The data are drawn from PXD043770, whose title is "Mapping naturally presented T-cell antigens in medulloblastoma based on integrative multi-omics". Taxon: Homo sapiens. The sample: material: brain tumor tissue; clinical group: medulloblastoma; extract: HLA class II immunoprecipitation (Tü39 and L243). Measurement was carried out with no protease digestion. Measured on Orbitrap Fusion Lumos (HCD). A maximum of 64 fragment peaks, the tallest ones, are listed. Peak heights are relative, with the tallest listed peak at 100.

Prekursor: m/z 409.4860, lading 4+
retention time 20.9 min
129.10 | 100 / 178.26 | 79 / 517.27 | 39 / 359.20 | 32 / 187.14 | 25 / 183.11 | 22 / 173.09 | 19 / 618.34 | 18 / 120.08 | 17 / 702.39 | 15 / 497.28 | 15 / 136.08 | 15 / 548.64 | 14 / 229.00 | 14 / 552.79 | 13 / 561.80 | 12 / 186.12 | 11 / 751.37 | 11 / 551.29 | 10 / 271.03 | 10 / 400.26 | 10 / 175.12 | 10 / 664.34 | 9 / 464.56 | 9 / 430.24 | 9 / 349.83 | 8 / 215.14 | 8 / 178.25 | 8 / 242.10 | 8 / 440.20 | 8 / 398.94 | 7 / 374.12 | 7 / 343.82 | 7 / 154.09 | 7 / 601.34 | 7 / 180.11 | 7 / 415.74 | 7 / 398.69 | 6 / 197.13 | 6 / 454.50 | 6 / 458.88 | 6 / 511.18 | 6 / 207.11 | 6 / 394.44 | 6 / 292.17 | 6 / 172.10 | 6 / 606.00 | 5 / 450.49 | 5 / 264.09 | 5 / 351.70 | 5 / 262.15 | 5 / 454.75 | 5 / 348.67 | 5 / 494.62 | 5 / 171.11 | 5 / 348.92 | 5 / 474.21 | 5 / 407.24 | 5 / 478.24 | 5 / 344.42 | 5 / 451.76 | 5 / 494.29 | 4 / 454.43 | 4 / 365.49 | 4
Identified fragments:
359.20 → y3
618.34 → y10++
702.39 → y6
497.28 → y8++
136.08 → imm Y
552.79 → y9-H2O++
561.80 → y9++
186.12 → b2
400.26 → b4
175.12 → y1
601.34 → y5
180.11 → y3++
415.74 → y7++
292.17 → y5-H2O++
351.70 → y6++
262.15 → y2
Peptide: GKTIIEYKTNKPSR [near certain, 99%]
Chemical formula: C72H123N21O22
Error: -0.2 ppm
Intensity explained: 24%
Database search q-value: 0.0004
Organism: Homo sapiens
Measured neutral mass: 1633.915 Da
Residues the ladder does not order: G1-K2, T3-I4, N10-K11